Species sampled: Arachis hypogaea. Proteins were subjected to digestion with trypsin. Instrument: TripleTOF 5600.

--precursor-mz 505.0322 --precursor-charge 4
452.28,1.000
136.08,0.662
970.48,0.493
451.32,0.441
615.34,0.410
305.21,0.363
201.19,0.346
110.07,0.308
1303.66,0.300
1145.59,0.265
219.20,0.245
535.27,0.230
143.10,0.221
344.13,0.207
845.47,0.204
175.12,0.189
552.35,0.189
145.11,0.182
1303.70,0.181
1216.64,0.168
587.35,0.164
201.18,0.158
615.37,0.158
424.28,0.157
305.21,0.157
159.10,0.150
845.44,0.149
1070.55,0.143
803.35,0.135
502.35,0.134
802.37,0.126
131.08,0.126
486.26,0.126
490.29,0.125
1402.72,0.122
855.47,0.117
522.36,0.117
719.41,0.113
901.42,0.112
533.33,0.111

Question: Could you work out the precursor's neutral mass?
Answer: With 1.00728 as the proton mass, (m/z − 1.00728) × 4 = 2016.100 Da.

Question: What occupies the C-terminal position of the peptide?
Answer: R, arginine.

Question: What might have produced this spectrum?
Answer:
#1 (itraq8)-FYVSASGRPMDILTR (confidence 0.99)

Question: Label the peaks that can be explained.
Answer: [(136.08, "Y immonium"), (305.21, "tag ion"), (424.28, "a1"), (452.28, "b1"), (615.34, "b2"), (845.44, "y7"), (1145.59, "y10"), (1216.64, "y11"), (1303.66, "y12"), (1402.72, "y13")]

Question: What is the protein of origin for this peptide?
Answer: Glycerol-3-phosphate acyltransferase RAM2 (Ahy_B09g098433, A0A444XR76), residues 705 to 719; number of other genes with the same peptide: 2.

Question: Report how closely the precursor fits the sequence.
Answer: The calculated m/z comes out at 505.0265, for an error of +11.3 ppm.

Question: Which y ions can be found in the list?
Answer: y7, y10, y11, y12 and y13.